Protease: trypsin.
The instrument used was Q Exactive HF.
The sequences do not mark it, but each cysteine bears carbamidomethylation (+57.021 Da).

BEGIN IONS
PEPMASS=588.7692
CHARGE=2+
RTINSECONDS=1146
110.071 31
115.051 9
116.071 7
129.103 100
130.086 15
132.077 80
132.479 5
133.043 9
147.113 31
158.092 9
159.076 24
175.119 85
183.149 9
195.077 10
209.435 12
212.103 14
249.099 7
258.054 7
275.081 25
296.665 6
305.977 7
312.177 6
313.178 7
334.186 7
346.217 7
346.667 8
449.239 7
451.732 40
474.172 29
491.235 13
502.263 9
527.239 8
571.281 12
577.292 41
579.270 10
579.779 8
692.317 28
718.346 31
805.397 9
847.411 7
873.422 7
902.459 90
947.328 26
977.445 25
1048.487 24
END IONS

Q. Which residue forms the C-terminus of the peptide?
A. Arginine, written R.

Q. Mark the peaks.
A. 110.07 -> H immonium | 133.04 -> C(cam) immonium | 158.09 -> y1-NH3 | 175.12 -> y1 | 258.05 -> b2-NH3 | 275.08 -> b2 | 312.18 -> y2 | 346.67 -> y5^2+ | 449.24 -> y3 | 451.73 -> y7^2+ | 577.29 -> y4 | 692.32 -> y5 | 805.40 -> y6 | 902.46 -> y7

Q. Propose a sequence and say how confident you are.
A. NCPIDQHHR
Confidence in the match: firm
Could also be: n/a
Probably mixed in: KAMQGAGTQER (2+), giving 718.35 -> y7 | 873.42 -> b9 | 977.45 -> y9 | 1048.49 -> y10